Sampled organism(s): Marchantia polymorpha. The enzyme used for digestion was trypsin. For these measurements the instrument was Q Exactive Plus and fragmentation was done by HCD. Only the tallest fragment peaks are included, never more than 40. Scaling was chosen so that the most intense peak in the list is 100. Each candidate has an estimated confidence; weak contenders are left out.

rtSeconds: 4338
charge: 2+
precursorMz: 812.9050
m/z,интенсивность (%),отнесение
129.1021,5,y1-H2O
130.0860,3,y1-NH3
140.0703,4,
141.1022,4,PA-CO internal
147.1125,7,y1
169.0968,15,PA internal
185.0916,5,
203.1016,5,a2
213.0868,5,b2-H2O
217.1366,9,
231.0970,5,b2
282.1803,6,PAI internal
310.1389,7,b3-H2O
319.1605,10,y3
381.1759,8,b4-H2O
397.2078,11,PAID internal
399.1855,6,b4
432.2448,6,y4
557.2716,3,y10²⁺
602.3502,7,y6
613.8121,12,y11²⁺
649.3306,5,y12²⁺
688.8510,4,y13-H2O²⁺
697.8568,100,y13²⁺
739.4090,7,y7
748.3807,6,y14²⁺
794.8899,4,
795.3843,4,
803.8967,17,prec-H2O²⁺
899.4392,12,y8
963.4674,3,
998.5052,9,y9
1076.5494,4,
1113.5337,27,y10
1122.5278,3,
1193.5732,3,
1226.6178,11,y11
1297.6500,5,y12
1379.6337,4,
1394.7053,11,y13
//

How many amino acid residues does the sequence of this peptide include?
Number of residues: 15.

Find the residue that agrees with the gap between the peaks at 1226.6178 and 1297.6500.
It works out to 71.0322, which fits alanine (A) (residue mass 71.0371).

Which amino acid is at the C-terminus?
K, lysine.

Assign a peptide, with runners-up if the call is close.
ETPAIDVC[+57.0215]HGLLGDK
Certainty: high, 99%
Other contenders: none found

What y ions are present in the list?
y1, y3, y4, y6, y7, y8, y9, y10, y11, y12, y13 and y14.

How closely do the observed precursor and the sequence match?
Since the calculated m/z is 812.9036, the error works out to +1.7 ppm.

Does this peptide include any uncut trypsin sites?
Missed sites: 0.

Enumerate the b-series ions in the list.
b2 and b4.